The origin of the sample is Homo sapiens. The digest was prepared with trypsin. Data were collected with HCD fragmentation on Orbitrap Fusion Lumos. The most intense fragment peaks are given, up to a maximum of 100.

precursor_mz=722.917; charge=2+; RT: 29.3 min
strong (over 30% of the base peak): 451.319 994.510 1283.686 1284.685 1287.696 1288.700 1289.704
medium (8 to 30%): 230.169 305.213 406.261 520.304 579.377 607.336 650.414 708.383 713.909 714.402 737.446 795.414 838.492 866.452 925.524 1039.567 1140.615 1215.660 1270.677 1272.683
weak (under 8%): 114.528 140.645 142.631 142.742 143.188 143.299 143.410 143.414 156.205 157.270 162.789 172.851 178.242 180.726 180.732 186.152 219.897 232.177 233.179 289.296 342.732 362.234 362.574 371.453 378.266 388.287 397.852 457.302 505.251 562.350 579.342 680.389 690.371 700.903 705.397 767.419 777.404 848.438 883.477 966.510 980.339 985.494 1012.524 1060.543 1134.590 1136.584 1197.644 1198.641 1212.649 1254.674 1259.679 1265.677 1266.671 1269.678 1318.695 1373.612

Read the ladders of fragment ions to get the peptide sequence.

In neutral form, the 2+ precursor at m/z 722.917 has a mass of 1443.819 Da.

From the C-terminus, the y series, with water plus one proton (19.018) as its origin:
y1 451.319: +432.301 = K(+304.21)
y2 579.377: +128.058 = Q
y3 650.414: +71.037 = A
y4 737.446: +87.032 = S
y5 838.492: +101.046 = T
y6 925.524: +87.032 = S
y7 1039.567: +114.043 = N
What remains between the final y ion and the whole peptide (MH+)? 405.26 = T with the terminal +304.21

b ions read from the N-terminal end; the starting point is a proton (1.007):
b1 406.261: +405.254 = T with the terminal +304.21
b2 520.304: +114.043 = N
b3 607.336: +87.032 = S
b4 708.383: +101.047 = T
b5 795.414: +87.031 = S
b6 866.452: +71.038 = A
b7 994.510: +128.058 = Q
(MH+ - H2O) less the final b ion: 432.31 = K(+304.21)

The matched sequence, [TMTpro]-TNSTSAQK[TMTpro], has a theoretical mass of 1443.818 Da.

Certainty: high
Peak annotations: 451.319 y1, 579.377 y2, 650.414 y3, 737.446 y4, 838.492 y5, 925.524 y6, 1039.567 y7, 406.261 b1, 520.304 b2, 607.336 b3, 708.383 b4, 795.414 b5, 866.452 b6, 994.510 b7, 562.350 y2-NH3, 690.371 b4-H2O, 777.404 b5-H2O, 848.438 b6-H2O, 378.266 a1, 579.342 a3, 680.389 a4, 767.419 a5, 966.510 a7, 713.909 prec-H2O 2+, 714.402 prec-NH3 2+, 305.213 whole tag